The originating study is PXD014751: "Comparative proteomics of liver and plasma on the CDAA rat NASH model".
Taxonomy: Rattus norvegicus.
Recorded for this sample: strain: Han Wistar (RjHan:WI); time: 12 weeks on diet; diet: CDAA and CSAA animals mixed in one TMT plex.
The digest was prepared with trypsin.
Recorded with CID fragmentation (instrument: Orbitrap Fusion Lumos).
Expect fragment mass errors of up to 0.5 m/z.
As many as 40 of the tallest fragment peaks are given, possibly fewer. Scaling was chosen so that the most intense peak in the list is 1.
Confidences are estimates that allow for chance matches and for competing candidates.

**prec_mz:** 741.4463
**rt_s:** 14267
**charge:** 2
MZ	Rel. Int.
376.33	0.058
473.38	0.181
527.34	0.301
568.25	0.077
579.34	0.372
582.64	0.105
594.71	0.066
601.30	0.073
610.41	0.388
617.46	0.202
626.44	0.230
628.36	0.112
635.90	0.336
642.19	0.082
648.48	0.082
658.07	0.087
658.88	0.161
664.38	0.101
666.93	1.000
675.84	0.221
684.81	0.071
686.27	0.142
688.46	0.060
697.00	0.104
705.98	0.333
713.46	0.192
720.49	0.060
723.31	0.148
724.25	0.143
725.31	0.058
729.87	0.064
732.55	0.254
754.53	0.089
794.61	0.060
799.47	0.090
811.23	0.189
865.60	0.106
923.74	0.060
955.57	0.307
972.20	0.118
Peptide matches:
#1 (+229.16)-IAIPGLAGAGNSVL (0.60)
Neutral mass: 1480.878 Da
Peak identities:
955.57  y11
527.34  b3
732.55  precursor-H2O++
617.46  y7
865.60  b7
794.61  b6
688.46  y8